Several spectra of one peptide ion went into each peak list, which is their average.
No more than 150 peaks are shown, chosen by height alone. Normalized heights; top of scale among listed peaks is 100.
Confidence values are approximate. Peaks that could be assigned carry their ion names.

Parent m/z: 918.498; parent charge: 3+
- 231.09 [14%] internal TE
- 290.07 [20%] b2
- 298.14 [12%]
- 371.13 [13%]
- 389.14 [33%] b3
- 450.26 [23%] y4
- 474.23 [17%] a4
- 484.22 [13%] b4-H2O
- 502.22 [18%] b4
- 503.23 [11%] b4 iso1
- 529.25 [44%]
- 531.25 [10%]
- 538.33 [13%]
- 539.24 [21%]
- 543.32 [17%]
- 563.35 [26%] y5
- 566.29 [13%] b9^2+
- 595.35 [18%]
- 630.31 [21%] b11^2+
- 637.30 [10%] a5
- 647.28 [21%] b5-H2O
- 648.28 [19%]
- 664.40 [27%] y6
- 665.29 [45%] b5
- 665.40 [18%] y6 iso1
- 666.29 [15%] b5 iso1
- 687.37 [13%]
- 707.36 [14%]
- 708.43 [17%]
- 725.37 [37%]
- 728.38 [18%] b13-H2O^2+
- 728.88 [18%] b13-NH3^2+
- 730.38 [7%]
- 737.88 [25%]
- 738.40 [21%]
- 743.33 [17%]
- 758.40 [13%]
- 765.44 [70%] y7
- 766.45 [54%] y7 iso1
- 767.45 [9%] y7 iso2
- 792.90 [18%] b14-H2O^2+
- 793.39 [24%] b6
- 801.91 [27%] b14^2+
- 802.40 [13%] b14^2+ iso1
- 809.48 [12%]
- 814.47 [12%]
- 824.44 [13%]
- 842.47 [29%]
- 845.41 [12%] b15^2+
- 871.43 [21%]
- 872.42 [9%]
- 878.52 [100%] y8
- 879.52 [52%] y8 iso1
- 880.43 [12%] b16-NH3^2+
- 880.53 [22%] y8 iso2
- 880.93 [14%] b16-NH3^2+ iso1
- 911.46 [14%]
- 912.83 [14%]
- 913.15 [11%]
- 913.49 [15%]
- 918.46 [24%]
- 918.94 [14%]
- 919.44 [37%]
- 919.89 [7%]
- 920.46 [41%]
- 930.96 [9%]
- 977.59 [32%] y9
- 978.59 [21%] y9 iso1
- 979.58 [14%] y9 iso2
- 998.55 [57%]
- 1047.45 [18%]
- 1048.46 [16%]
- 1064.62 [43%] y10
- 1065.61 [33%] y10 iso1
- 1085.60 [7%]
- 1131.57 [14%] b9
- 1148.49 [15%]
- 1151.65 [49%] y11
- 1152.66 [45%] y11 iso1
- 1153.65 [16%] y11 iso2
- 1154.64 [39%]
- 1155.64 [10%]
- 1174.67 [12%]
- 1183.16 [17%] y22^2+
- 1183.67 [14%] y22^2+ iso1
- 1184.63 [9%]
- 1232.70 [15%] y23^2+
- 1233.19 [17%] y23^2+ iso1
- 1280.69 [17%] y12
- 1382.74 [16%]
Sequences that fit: {"EC(cam)VLYKPQIAGLTESSVITTIGFVK": 0.99}
Modified residues: carbamidomethylation on C2
Calculated monoisotopic mass: 2752.4721 Da
Bond coverage: 16 of 24
Residues whose order the peaks leave open: E1-C2, P7-I9, A10-G11, L12-T13, G22-K25

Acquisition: The material is from Zea mays. Fragmentation = CID.